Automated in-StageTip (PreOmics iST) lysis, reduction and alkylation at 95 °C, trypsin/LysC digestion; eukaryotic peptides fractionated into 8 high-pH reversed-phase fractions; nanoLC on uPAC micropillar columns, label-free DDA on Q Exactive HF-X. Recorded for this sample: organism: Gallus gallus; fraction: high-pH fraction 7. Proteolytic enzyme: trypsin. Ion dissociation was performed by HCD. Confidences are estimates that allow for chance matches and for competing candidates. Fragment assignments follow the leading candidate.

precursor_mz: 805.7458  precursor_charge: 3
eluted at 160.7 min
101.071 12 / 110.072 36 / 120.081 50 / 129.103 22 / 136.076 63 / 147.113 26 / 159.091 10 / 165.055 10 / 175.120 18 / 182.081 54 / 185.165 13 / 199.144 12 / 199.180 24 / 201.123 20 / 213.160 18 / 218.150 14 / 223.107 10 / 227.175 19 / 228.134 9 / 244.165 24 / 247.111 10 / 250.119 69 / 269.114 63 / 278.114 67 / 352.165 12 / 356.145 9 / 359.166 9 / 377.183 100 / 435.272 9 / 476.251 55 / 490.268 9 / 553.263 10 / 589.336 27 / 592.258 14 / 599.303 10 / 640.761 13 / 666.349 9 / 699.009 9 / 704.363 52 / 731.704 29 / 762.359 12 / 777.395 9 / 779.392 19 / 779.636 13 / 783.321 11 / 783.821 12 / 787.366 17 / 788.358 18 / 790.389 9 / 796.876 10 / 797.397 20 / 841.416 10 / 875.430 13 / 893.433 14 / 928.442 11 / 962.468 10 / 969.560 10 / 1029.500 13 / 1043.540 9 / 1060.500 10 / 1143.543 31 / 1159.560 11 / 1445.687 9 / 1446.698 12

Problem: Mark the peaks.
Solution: y1 +Y at 182.081, y2 +S at 269.114, y6 at 704.363, y7 +H at 841.416, y9 +TS at 1029.500, y10 +N at 1143.543, b2 +NY at 278.114, b3 +V at 377.183, b4 +V at 476.251, b5 +I at 589.336, a2 at 250.119, internal VI-CO at 185.165, internal VV at 199.144, internal II-CO at 199.180, internal IS at 201.123, internal VI at 213.160, internal II at 227.175, internal IN at 228.134, Imm-Q at 101.071, Imm-H at 110.072, Imm-Y at 136.076

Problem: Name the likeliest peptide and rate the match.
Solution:
  NYVVIISDGPTINTSHPPQISY (high, 99%)